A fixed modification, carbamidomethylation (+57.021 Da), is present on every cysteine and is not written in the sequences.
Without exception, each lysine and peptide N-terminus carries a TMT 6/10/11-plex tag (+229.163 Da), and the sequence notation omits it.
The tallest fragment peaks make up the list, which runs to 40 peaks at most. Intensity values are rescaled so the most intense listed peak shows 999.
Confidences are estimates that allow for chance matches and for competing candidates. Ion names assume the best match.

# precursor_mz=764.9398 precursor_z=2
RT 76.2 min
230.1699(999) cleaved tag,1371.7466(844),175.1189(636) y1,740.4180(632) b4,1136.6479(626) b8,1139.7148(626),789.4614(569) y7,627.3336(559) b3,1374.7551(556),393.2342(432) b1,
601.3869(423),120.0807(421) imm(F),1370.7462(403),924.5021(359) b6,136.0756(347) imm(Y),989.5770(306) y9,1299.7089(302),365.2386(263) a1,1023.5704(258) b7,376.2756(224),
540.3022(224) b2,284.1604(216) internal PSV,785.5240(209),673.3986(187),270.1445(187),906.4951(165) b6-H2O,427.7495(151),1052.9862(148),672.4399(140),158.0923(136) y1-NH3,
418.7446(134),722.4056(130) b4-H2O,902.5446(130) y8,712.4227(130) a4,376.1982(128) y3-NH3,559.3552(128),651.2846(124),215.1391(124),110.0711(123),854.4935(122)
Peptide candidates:
1. YFSLPSVIFAR - firm
Monoisotopic mass: 1527.8652 Da; Precursor error: -0.1 ppm; Protein: UDP-glucuronosyltransferase 1A9 (Ugt1a9, Q62452); Order not fixed by the main ion series: P5-S6, F9-A10

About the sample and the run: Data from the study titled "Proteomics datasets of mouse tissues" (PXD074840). The sample was sourced from Mus musculus. Conditions of this sample: strain: C57BL/6N; sex: male and female mixed in TMT set. Proteins were proteolysed with trypsin. Spectra from Orbitrap Exploris 240, fragmentation method HCD.